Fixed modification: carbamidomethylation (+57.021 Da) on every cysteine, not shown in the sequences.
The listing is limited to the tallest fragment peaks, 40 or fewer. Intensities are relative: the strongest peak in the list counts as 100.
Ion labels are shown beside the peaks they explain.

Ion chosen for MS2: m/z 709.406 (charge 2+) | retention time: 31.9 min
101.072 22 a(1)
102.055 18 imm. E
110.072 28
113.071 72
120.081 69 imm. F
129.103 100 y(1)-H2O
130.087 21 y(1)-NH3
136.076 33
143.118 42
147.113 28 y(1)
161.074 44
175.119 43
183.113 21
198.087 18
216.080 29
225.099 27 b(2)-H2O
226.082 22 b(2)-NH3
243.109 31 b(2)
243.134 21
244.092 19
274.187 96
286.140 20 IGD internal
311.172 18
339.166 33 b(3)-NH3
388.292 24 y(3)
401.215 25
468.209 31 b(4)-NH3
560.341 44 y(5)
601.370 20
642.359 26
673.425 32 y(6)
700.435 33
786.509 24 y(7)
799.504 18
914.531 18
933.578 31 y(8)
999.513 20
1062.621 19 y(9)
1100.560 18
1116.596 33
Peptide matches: {"QNLEFLIGDLKK": "99%"}
PTMs: none
Calculated mass: 1416.7977 Da
Precursor neutral mass: 1416.797 Da
Order taken from the database: Q1-N2, G8-D9, L10-K11

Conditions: The sample under study is from Methylomonas sp. Cell lysate proteins (100 µg) in TEAB reduced with DTT, alkylated with IAA, trypsin-digested, desalted on Oasis HLB; nanoLC on PepMap C18 50 cm, 130 min gradient; Q Exactive Plus positive mode, data-dependent top 12. Sample details: strain: DH-1; material: cells; medium: nitrate mineral salts medium with 20% methane. Protease: trypsin. These are HCD spectra acquired on Q Exactive Plus.